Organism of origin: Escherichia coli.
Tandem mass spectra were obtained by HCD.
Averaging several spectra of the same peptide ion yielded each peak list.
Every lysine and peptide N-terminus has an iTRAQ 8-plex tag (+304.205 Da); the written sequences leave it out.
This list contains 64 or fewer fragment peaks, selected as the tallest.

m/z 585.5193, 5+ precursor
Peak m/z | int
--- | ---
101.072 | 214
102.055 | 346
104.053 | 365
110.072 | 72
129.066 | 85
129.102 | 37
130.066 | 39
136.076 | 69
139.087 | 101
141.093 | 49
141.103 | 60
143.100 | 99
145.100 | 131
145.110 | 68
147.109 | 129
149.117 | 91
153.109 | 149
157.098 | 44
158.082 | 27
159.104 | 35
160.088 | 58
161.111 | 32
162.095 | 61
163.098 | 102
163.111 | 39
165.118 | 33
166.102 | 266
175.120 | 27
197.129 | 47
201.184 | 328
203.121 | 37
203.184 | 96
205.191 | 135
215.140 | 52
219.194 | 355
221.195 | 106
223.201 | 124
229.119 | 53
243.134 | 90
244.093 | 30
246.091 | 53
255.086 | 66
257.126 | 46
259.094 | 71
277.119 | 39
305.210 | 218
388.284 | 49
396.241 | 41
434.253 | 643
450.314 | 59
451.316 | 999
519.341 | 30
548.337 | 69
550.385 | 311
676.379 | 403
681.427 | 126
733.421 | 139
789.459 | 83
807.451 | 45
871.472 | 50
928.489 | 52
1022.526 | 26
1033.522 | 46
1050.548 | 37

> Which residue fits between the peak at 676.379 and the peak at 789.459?
Gap 113.080: leucine or isoleucine (L/I), residue mass 113.084.

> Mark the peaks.
ion	m/z
y1	451.316
b1	434.253
b3	676.379
Imm-M	104.053
Imm-E	102.055
y2	550.385
cleaved tag	305.210
Imm-Q	101.072
b7++	733.421
y3	681.427
IE internal	243.134
GA internal	129.066
b4	789.459
DK internal	548.337
NM internal	246.091
IE-CO internal	215.140
b10++	928.489
b9++	871.472
b6	1033.522
GAQ internal	257.126
FE internal	277.119
EN internal	244.093
a2	519.341
b12++	1022.526

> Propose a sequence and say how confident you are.
* EIELEDKFENMGAQMVK: 0.99